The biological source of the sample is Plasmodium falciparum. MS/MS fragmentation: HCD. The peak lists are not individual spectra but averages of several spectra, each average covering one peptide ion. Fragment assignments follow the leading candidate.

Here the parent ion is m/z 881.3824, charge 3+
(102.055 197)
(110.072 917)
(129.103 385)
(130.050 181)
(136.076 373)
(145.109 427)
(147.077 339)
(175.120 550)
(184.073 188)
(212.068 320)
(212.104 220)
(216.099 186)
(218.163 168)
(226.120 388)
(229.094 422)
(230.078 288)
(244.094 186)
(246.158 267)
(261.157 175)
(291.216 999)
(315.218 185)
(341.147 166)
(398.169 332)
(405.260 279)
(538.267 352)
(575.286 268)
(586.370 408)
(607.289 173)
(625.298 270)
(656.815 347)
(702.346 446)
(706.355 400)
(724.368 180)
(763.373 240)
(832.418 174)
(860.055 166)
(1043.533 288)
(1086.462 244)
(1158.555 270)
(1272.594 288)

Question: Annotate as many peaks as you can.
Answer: y1 (175.120); y5 (586.370); y9 (1043.533); y10 (1158.555); y11 (1272.594); b1 (246.158); b3 (538.267); b4 (625.298); b5 (724.368); b8 (1086.462); b4-H2O (607.289); b5-H2O (706.355); a1 (218.163); prec-CH4SO+++ (860.055); int NN (229.094); int ND (230.078); imm. E (102.055); imm. H (110.072); imm. Y (136.076); cleaved tag (145.109)

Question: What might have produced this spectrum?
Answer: (+144.10)-TYESVC(+57.02)SDM(+15.99)HNDNNNDNVVVR
P(correct): 99%

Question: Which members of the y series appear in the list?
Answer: y1, y5, y9, y10 and y11.